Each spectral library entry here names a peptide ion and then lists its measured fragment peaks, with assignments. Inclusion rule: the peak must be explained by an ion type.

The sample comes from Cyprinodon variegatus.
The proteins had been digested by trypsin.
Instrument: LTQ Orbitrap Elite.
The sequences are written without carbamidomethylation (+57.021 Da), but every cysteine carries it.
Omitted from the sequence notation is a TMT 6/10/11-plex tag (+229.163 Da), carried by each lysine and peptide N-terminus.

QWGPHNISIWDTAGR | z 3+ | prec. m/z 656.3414
110.071 : 0.240 <immonium H>
158.093 : 0.051 <y1-NH3>
175.119 : 0.193 <y1>
215.114 : 0.094 <y2-NH3>
228.134 : 0.049 <NI internal>
230.170 : 0.313 <tag ion>
286.150 : 0.060 <y3-NH3>
358.229 : 0.188 <b1>
404.226 : 0.793 <y4>
519.253 : 0.114 <y5>
544.307 : 0.112 <b2>
573.330 : 0.066 <a3>
601.329 : 1.000 <b3>
705.330 : 0.134 <y6>
835.443 : 0.359 <b5>
905.449 : 0.215 <y8>
949.482 : 0.375 <b6>
Conf.: secure, 99%

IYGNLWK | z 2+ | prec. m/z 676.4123
136.076 : 0.145 <immonium Y>
159.092 : 0.047 <immonium W>
230.170 : 1.000 <tag ion>
315.259 : 0.261 <a1>
343.254 : 0.184 <b1>
376.276 : 0.203 <y1>
478.321 : 0.022 <a2>
506.315 : 0.023 <b2>
562.355 : 0.129 <y2>
563.337 : 0.025 <b3>
762.466 : 0.062 <a5>
772.450 : 0.024 <b5-H2O>
789.480 : 0.021 <y4>
790.462 : 0.060 <b5>
846.496 : 0.054 <y5>
1009.560 : 0.119 <y6>
1351.815 : 0.113 <parent>
Conf.: probable, 95%

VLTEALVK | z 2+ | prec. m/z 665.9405
230.170 : 1.000 <tag ion>
301.244 : 0.334 <a1>
302.135 : 0.047 <TEA internal>
326.171 : 0.027 <LTE-H2O internal>
329.239 : 0.369 <b1>
344.181 : 0.017 <LTE internal>
376.276 : 0.309 <y1>
414.328 : 0.019 <a2>
415.219 : 0.075 <LTEA internal>
442.323 : 0.164 <b2>
475.344 : 0.165 <y2>
543.371 : 0.111 <b3>
588.428 : 0.074 <y3>
644.420 : 0.062 <a4>
654.398 : 0.031 <b4-H2O>
659.464 : 0.102 <y4>
672.412 : 0.240 <b4>
715.454 : 0.036 <a5>
743.450 : 0.311 <b5>
788.508 : 0.069 <y5>
828.534 : 0.024 <a6>
856.534 : 0.174 <b6>
889.556 : 0.118 <y6>
955.603 : 0.049 <b7>
1002.640 : 0.116 <y7>
1330.869 : 0.268 <parent>
Conf.: secure, 99%

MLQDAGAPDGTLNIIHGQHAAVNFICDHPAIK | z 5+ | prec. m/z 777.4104
110.071 : 0.329 <immonium H>
169.097 : 0.036 <AP internal>
185.092 : 0.050 <PD-CO internal>
213.087 : 0.118 <PD internal>
228.134 : 0.078 <LN internal>
230.170 : 0.149 <tag ion>
244.093 : 0.055 <QD internal>
270.109 : 0.090 <PDG internal>
323.147 : 0.080 <HGQ internal>
333.216 : 0.047 <a1>
361.211 : 0.197 <b1>
371.157 : 0.071 <PDGT internal>
376.275 : 0.190 <y1>
413.124 : 0.028 <CDH internal>
474.295 : 0.257 <b2>
489.359 : 0.122 <y2>
535.289 : 0.055 <y7++>
560.397 : 0.139 <y3>
574.357 : 0.035 <a3>
598.283 : 0.068 <PDGTLN internal>
602.353 : 0.213 <b3>
657.450 : 1.000 <y4>
717.380 : 0.827 <b4>
760.417 : 0.029 <a5>
788.417 : 0.215 <b5>
794.508 : 0.094 <y5>
845.438 : 0.651 <b6>
888.483 : 0.138 <a7>
909.532 : 0.030 <y6>
916.476 : 0.222 <b7>
1069.567 : 0.131 <y7>
1072.546 : 0.045 <y17++>
1443.760 : 0.026 <y10>
1613.858 : 0.033 <y12>
1614.861 : 0.037 <y12 isotope>
2144.105 : 0.157 <y17>
Conf.: secure, 99%

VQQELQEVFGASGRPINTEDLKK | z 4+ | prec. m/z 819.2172
102.055 : 0.065 <immonium E>
120.081 : 0.066 <immonium F>
230.170 : 0.563 <tag ion>
301.243 : 0.091 <a1>
329.238 : 0.173 <b1>
376.276 : 0.155 <y1>
457.298 : 0.146 <b2>
557.360 : 0.037 <a3>
585.353 : 0.096 <b3>
686.402 : 0.058 <a4>
714.397 : 0.352 <b4>
827.482 : 0.191 <b5>
846.617 : 0.231 <y3>
944.058 : 0.038 <y13++>
955.541 : 0.165 <b6>
1046.094 : 0.109 <y15++>
1084.586 : 0.150 <b7>
1151.640 : 0.052 <y17-NH3++>
1515.913 : 0.182 <y9>
1944.128 : 0.207 <y14>
2319.294 : 0.101 <y17>
2428.232 : 0.127 <b20>
3273.826 : 1.000 <parent>
Conf.: secure, 99%